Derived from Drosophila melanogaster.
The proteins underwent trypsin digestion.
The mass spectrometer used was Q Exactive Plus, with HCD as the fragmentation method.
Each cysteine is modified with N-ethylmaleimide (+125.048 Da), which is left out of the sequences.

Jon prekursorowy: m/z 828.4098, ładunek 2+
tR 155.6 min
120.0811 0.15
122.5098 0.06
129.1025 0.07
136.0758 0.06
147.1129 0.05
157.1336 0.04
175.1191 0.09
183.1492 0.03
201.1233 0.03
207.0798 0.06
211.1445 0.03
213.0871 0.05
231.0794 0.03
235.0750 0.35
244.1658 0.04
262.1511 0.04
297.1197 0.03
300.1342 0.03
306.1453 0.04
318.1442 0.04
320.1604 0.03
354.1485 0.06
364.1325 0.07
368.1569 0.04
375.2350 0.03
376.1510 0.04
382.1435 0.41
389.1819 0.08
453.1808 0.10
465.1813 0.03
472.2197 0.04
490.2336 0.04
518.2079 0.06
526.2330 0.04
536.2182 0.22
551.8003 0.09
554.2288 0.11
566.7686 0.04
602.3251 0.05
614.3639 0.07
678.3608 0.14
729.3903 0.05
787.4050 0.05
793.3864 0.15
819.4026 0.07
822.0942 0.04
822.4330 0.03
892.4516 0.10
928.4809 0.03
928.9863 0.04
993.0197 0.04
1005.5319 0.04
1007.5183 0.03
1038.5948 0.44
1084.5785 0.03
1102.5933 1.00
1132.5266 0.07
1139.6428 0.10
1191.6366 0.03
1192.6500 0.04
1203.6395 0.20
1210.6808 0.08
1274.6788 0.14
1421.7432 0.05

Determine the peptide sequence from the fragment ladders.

The precursor, m/z 828.4098 with charge state 2+, has neutral mass 1654.805 Da.

From the C-terminus, the y series, with water plus one proton (19.018) as its origin:
y1 175.1191: +156.1013 = R
y2 262.1511: +87.0320 = S
y3 375.2350: +113.0839 = L/I
y? 678.3608: +303.1258 = a mass that would fit M(+15.99) + R
y? 793.3864: +115.0256 = D
y? 892.4516: +99.0652 = V
y? 1005.5319: +113.0803 = L/I
y? 1102.5933: +97.0614 = P
y? 1203.6395: +101.0462 = T
y? 1274.6788: +71.0393 = A
y? 1421.7432: +147.0644 = F
Last y ion to MH+: 234.07 = a mass that would fit M(+15.99) + S

The b series goes from the N-terminus, and its starting value is a proton (1.007):
b2 235.0750: +234.0677 = a mass that would fit M(+15.99) + S
b3 382.1435: +147.0685 = F
b4 453.1808: +71.0373 = A
b5 554.2288: +101.0480 = T

Together the steps give [234.0677 Da]FATPLVD[303.1258 Da]LSR, with each open stretch written as its mass. L = Leu or Ile.

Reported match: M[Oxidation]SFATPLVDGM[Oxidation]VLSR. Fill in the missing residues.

Gap 234.0677 -> M[Oxidation]S (234.067)
Gap 303.1258 -> GM[Oxidation]V (303.125)
The whole peptide comes to 1654.806 Da, against 1654.805 measured.

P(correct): 99%
Peak assignments: 120.08 F immonium, 175.12 y1, 183.15 int(PL-CO), 201.12 int(LS), 207.08 a2, 211.14 int(PL), 235.08 b2, 262.15 y2, 306.15 int(SFA), 318.14 b3-CH4SO, 320.16 int(FAT), 354.15 a3, 364.13 b3-H2O, 375.24 y3, 382.14 b3, 389.18 b4-CH4SO, 453.18 b4, 490.23 b5-CH4SO, 526.23 a5, 536.22 b5-H2O, 551.80 y10++, 554.23 b5, 602.33 y11++, 614.36 y6-CH4SO, 678.36 y6, 729.39 y7-CH4SO, 793.39 y7, 819.40 precursor-H2O++, 892.45 y8, 1005.53 y9, 1038.59 y10-CH4SO, 1084.58 y10-H2O, 1102.59 y10, 1139.64 y11-CH4SO, 1203.64 y11, 1210.68 y12-CH4SO, 1274.68 y12, 1421.74 y13